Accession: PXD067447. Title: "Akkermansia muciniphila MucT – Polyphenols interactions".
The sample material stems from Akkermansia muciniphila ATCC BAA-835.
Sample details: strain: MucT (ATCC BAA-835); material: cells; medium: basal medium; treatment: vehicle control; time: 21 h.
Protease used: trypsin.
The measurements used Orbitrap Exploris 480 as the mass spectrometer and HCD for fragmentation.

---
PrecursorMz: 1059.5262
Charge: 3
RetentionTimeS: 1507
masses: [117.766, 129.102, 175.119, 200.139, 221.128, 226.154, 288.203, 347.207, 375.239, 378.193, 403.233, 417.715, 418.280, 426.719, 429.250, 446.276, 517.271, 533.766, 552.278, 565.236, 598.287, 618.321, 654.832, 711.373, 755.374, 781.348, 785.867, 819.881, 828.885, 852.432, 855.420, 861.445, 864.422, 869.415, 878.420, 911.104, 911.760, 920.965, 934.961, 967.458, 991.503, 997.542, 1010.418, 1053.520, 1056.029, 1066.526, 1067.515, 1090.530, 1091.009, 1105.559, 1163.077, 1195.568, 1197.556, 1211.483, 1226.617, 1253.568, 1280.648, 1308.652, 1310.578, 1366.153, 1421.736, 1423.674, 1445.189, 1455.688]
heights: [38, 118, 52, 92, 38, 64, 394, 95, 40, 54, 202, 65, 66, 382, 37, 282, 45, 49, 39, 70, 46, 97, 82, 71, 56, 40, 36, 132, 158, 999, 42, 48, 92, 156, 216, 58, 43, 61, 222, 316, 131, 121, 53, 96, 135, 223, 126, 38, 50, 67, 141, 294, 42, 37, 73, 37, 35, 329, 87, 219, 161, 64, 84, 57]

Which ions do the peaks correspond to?
y1 175.12
y2 288.20
y3 403.23
y4 517.27
y5 618.32
y6 755.37
y6 2+ 378.19
y7 852.43
y7 2+ 426.72
y8 967.46
y9 1066.53
y9 2+ 533.77
y10 1195.57
y10 2+ 598.29
y11 1308.65
y11 2+ 654.83
y12 1421.74
y12 2+ 711.37
y16 2+ 861.45
y26 2+ 1253.57
y28 2+ 1366.15
b2 200.14
b3 347.21
b4 446.28
b10 997.54
b13 1226.62
b16 1455.69
b19 2+ 828.89
b20 2+ 878.42
b21 2+ 934.96
b22 2+ 991.50
b23 2+ 1056.03
b24 2+ 1105.56
b25 2+ 1163.08
b30 2+ 1445.19
y7-H2O 2+ 417.72
b4-NH3 429.25
b19-H2O 2+ 819.88
b20-H2O 2+ 869.42
a4 418.28
p-H2O 3+ 1053.52
internal PK 226.15
internal KFV 375.24
internal PKGGPD 552.28
internal PHTND 565.24

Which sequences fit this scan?
AKFVPKGGPDGGDGGDGGSVILEVDPHTNDLR
Reliability: 98%

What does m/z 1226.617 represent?
At m/z 1226.617 the ion is b13, which denotes the first 13 residues (AKFVPKGGPDGGD), charge 1+.